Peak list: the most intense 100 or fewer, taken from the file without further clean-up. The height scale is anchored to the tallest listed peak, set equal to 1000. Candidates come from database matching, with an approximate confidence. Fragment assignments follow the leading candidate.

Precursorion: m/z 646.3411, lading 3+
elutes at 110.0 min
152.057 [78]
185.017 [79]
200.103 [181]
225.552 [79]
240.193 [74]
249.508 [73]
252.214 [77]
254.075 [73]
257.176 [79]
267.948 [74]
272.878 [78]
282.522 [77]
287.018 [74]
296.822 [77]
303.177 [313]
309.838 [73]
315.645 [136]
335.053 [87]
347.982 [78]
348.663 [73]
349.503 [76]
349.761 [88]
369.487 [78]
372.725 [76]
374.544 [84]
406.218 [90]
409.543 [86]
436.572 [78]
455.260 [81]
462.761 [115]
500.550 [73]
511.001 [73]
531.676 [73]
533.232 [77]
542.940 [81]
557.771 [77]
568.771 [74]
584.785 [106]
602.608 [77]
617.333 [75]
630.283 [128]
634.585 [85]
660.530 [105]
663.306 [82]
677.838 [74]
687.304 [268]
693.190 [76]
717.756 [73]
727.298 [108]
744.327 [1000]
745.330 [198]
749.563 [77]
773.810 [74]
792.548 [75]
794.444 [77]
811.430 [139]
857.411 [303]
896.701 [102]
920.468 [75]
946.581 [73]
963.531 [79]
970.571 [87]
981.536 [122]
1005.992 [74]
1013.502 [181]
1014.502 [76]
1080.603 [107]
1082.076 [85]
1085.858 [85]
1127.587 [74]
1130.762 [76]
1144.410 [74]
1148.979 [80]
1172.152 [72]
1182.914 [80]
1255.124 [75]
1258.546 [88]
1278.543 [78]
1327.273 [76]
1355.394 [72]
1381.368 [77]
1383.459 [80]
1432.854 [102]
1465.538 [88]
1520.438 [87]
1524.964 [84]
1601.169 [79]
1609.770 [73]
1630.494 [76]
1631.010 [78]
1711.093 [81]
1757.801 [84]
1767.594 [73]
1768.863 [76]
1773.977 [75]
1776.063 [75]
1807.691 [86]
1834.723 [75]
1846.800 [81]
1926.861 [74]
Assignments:
744.33	y7
303.18	y2
857.41	y8
687.30	y6
745.33	y7 isotope
1013.50	y10
200.10	b2
811.43	b8
315.65	y5 2+
630.28	y5
981.54	b10
727.30	y7-NH3
1080.60	b11
455.26	b5
963.53	b10-H2O
533.23	y4
1014.50	y10 isotope
Match: AQALAEQVLGVLGGPDDQR
Probability correct: 0.99
Mods: none
Chemical formula: C82H137N25O29
Share of listed intensity explained: 35%
Organism: Chlamydomonas reinhardtii
Order not shown by the fragments: A1-Q2, A3-A5, E6-V8, Q18-R19

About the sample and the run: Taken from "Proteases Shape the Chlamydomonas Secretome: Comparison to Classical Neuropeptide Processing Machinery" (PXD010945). In terms of species, the sample is from Chlamydomonas reinhardtii. Conditions of this sample: material: soluble secretome of mating gametes; extract: SDS-PAGE gel slice, tryptic digest. Proteins were digested with trypsin. The mass spectrometer used for acquisition was Orbitrap Fusion.